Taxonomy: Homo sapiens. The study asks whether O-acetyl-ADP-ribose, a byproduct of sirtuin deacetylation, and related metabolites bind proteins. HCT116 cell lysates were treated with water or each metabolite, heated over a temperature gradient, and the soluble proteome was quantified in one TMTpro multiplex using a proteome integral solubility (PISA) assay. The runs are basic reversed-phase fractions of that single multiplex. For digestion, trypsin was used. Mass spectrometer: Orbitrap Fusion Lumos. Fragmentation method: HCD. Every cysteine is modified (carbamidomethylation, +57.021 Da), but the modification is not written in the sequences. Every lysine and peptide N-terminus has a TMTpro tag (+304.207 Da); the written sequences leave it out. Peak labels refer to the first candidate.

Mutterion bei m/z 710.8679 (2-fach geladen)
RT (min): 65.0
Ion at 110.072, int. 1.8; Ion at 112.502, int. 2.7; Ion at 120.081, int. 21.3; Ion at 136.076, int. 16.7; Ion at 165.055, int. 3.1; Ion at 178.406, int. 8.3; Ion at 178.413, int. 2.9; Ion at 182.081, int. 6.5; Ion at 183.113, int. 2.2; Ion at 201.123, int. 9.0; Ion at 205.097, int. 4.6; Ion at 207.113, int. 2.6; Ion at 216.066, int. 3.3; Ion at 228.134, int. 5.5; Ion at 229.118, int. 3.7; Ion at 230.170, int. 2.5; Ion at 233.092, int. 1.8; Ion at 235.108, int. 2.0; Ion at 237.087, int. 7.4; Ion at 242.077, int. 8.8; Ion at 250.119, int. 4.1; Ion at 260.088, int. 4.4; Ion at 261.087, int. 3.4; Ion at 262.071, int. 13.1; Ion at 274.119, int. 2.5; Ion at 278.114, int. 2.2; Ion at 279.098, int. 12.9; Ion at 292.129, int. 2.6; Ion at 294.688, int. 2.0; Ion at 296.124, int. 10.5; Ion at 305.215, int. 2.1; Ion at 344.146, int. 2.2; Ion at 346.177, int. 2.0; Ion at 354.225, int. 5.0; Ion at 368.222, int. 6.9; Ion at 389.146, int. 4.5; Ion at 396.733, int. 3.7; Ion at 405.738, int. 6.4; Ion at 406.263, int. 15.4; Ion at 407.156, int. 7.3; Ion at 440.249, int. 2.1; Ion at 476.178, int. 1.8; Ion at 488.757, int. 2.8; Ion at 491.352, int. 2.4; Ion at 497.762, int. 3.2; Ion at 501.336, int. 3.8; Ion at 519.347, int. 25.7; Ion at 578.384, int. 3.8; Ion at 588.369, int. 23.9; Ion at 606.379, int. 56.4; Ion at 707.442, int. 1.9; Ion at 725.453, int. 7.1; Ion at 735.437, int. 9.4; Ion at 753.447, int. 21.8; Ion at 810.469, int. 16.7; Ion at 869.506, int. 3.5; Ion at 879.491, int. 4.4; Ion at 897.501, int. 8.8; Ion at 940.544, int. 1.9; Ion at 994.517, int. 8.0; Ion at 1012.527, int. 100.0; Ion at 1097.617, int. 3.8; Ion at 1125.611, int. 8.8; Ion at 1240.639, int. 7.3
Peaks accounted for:
mz,ion
182.081,y1
296.124,y2
406.263,b1
519.347,b2
606.379,b3
753.447,b4
810.469,b5
897.501,b6
1012.527,b7
1125.611,b8
278.114,y2-H2O
279.098,y2-NH3
501.336,b2-H2O
588.369,b3-H2O
735.437,b4-H2O
879.491,b6-H2O
994.517,b7-H2O
491.352,a2
578.384,a3
725.453,a4
869.506,a6
1097.617,a8
183.113,int LS-H2O
201.123,int LS
205.097,int FG
207.113,int SF-CO
228.134,int LN
229.118,int DL
235.108,int SF
242.077,int GSD-H2O
260.088,int GSD
274.119,int SFG-H2O
292.129,int SFG
407.156,int FGSD
120.081,imm. F
136.076,imm. Y
305.215,intact tag
Best match: TLSFGSDLNY
Confidence: 0.99
Next best: none close
Mods: only the fixed ones | Formula: C58[13C]7H98N12[15N]2O21 | Error: +0.4 ppm | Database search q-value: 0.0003 | Precursor neutral mass: 1419.721 Da | Termini: one end was not made by the enzyme